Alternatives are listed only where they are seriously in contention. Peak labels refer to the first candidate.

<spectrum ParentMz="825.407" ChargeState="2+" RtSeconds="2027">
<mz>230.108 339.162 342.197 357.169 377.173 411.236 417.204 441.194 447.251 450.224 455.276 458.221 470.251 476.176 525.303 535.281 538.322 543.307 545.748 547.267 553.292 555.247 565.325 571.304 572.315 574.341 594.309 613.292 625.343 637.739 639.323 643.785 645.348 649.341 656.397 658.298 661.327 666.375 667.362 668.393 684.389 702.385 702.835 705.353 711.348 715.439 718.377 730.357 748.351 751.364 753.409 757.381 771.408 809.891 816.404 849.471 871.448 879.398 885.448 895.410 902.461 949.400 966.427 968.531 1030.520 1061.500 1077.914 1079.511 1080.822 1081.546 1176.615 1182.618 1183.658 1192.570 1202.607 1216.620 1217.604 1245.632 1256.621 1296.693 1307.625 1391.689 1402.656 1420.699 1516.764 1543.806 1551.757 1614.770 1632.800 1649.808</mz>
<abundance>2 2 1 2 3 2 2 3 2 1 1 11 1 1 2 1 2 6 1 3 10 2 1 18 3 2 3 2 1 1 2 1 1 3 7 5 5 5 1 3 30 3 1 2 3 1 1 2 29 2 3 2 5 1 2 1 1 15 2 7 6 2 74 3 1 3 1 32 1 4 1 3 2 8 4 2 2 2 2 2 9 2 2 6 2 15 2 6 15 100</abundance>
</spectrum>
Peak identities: 377.173 y3 | 661.327 y6 | 748.351 y7 | 879.398 y8 | 966.427 y9 | 1079.511 y10 | 1307.625 y12 | 1420.699 y13 | 458.221 b4 | 571.304 b5 | 684.389 b6 | 902.461 b8 | 1202.607 b11 | 730.357 y7-H2O | 949.400 y9-NH3 | 1061.500 y10-H2O | 441.194 b4-NH3 | 553.292 b5-H2O | 666.375 b6-H2O | 667.362 b6-NH3 | 753.409 b7-H2O | 885.448 b8-NH3 | 1256.621 b12-NH3 | 543.307 a5 | 656.397 a6 | 816.404 precursor-H2O 2+ | 1649.808 precursor
Possible identities: {"TQLDLLSMSNVASDR": 0.99}
Modifications: none | Chemical formula: C67H116N20O26S | Bond coverage: 10 of 14 | Protein match: DUF221-domain-containing protein (PDIGIT_LOCUS15514, A0A9W4UUW8) | Measured neutral mass: 1648.799 Da

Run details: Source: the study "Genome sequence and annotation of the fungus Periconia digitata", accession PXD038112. The sample analysed here came from Periconia digitata. Mycelium ground in liquid nitrogen, sequential Tris/NaCl/urea/guanidine extraction, reduction, alkylation, trypsin digestion, C18 cleanup; nanoUHPLC timsTOF Pro PASEF DDA, Aurora C18 column, 57 min gradient. The protein sample was treated with trypsin for digestion. The instrument used was timsTOF Pro.